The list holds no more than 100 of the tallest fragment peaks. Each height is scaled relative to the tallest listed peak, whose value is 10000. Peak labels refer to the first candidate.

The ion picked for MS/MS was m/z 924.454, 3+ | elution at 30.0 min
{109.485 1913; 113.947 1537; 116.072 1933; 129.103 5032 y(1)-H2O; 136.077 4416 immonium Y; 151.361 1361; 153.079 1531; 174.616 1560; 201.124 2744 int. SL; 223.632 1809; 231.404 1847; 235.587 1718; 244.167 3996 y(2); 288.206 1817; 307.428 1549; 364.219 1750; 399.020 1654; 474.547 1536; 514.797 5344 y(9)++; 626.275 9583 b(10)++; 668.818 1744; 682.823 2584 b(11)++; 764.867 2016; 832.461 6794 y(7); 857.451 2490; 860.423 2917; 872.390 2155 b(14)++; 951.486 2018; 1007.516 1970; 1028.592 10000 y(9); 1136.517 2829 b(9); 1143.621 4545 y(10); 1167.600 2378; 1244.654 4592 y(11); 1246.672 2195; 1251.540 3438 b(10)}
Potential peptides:
  TKKDEEEFEDIYTDPVSLM(ox)QLPK (0.90)
PTMs: oxidation on M19
Molecular formula: C122H191N27O44S
Calculated mass: 2770.3259 Da
Intensity explained: 62%
Cleavages seen: 8 of 22
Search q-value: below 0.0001
Protein: Glutamate decarboxylase (DEACI_2571, A0A8S0X5T0)
Protein positions: 8-30
Observed mass: 2770.340 Da
Order not fixed by the main ion series: T1-E9, P15-V16, S17-L21, P22-K23

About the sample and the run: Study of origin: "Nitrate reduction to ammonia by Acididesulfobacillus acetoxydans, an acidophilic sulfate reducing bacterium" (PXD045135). organism=Acididesulfobacillus acetoxydans. Sample details: strain: DSM 29876; material: cells; medium: anoxic basal medium with glycerol and yeast extract; time: mid-exponential phase; treatment: nitrate as electron acceptor (20 mM nitrate). Protein cleavage by trypsin. Mass spectrometer: Orbitrap Exploris 480. Fragmentation method: HCD.